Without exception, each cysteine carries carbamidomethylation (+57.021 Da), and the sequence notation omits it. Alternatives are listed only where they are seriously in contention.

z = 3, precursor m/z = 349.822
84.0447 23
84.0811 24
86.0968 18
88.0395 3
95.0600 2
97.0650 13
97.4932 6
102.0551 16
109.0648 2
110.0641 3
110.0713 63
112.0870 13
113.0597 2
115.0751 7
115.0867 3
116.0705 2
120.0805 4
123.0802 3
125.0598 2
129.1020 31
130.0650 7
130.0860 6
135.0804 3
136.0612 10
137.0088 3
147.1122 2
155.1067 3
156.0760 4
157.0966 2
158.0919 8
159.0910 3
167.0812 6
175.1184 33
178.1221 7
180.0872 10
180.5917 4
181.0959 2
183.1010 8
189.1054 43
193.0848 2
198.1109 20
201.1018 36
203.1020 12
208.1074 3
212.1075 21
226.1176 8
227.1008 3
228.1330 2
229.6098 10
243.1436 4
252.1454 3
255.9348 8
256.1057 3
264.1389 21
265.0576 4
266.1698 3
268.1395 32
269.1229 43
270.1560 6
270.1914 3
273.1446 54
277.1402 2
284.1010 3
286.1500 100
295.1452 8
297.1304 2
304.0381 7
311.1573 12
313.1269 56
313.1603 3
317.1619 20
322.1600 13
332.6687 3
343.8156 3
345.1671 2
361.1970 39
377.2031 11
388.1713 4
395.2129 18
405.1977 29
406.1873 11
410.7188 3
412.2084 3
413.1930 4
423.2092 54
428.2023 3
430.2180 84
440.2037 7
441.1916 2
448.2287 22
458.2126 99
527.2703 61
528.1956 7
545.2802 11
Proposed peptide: ERHPS[+79.9663]WR [very strong]
Modified residues: phosphorylation on S5
Precursor neutral mass: 1046.444 Da
Stretches of unproven order: E1-R2
Peaks accounted for:
imm E-18 84.04
a(1) 102.06
imm H 110.07
imm R-17 112.09
y(1)-17 158.09
imm W 159.09
y(1) 175.12
b(3)-18^2+ 203.10
b(3)^2+ 212.11
y(4)-98^2+ 264.14
int. PS[+79.9663] 265.06
b(2)-18 268.14
b(2)-17 269.12
b(2) 286.15
b(5)-98^2+ 295.15
y(4)^2+ 313.13
parent-98^3+ 317.16
y(5)-98^2+ 332.67
parent-18^3+ 343.82
y(2) 361.20
a(3) 395.21
b(3)-18 405.20
y(6)-98^2+ 410.72
b(3) 423.21
y(3)-98 430.22
y(4)-98 527.27
y(3) 528.20

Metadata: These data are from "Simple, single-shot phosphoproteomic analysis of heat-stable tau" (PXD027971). Species in the dataset: Macaca mulatta and Rattus norvegicus. Sample conditions: material: dorsolateral prefrontal cortex; time: 25.3 years of age; age group: aged; extract: heat-stable fraction, TiO2 phosphopeptide enrichment. Enzyme used for proteolysis: trypsin. Measurements were performed with Q Exactive as the instrument.